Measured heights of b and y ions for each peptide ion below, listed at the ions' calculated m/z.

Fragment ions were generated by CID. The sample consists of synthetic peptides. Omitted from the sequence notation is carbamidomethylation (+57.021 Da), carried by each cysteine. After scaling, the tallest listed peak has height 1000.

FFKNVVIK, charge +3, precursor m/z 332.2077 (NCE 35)
[130.602, 180] = y2++
[147.113, 160] = y1
[180.136, 90] = y3++
[229.670, 90] = y4++
[260.197, 1000] = y2
[269.145, 30] = b4++
[286.692, 10] = y5++
[295.144, 180] = b2
[318.679, 300] = b5++
[350.739, 610] = y6++
[359.265, 860] = y3
[368.213, 210] = b6++
[423.239, 40] = b3
[424.274, 950] = y7++
[424.755, 470] = b7++
[458.334, 90] = y4
[537.282, 130] = b4
[572.377, 40] = y5
[636.350, 260] = b5
[735.419, 10] = b6

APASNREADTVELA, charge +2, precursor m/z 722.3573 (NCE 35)
[332.182, 30] = y3
[507.236, 30] = b10++
[532.298, 20] = y5
[556.770, 90] = b11++
[597.310, 20] = b6
[621.291, 1000] = b12++
[638.312, 10] = y12++
[647.325, 40] = y6
[677.833, 920] = b13++
[686.839, 50] = y13++
[726.353, 20] = b7
[797.390, 80] = b8
[912.417, 90] = b9
[1003.505, 10] = y9
[1013.465, 70] = b10
[1112.533, 250] = b11
[1117.548, 10] = y10
[1204.580, 10] = y11
[1241.576, 110] = b12

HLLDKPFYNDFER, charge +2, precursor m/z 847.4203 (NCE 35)
[251.150, 100] = b2
[364.234, 30] = b3
[451.230, 120] = y3
[479.261, 280] = b4
[544.246, 30] = y8++
[566.257, 20] = y4
[607.356, 210] = b5
[608.293, 80] = y9++
[622.309, 20] = b10++
[665.807, 10] = y10++
[680.300, 40] = y5
[704.409, 10] = b6
[722.349, 80] = y11++
[760.364, 30] = b12++
[778.891, 170] = y12++
[990.432, 30] = y7
[1014.541, 20] = b8
[1087.484, 1000] = y8
[1128.584, 20] = b9
[1215.579, 410] = y9
[1243.611, 140] = b10
[1330.606, 210] = y10
[1443.690, 310] = y11
[1519.722, 40] = b12
[1556.774, 20] = y12